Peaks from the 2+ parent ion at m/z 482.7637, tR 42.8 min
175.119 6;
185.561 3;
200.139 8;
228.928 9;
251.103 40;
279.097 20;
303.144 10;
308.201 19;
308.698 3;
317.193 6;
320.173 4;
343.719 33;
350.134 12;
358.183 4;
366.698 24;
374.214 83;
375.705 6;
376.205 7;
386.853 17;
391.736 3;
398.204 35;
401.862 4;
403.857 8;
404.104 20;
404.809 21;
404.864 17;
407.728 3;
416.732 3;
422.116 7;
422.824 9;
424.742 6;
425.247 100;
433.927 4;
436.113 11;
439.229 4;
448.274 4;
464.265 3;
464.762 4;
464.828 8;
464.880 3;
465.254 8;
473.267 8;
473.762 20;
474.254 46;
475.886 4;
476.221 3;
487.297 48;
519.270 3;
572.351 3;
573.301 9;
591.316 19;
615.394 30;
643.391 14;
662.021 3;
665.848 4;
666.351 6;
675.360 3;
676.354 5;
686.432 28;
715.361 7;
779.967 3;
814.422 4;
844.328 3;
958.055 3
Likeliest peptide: DYAKLGAAR
Posterior probability: 0.99
PTMs: none
Elemental formula: C42H69N13O13
Calculated monoisotopic mass: 963.5138 Da
Share of listed intensity explained: 60%
Bond coverage: 7 of 8
Neutral mass: 963.513 Da
Assignments:
y1 175.12
AK internal 200.14
a2 251.10
b2 279.10
y6 2+ 308.20
y3 317.19
y7 2+ 343.72
b3 350.13
y4 374.21
y8 2+ 425.25
prec-H2O 2+ 473.76
prec-NH3 2+ 474.25
y5 487.30
b5-H2O 573.30
b5 591.32
y6 615.39
y7 686.43

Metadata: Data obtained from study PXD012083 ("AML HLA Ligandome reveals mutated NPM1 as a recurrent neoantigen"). organism=Homo sapiens. Experimental condition: material: peripheral blood mononuclear cells; clinical group: acute myeloid leukemia; extract: HLA-bound peptides (immunoprecipitation). These are peptides measured without any protease digest. The peptide ions were fragmented by CID.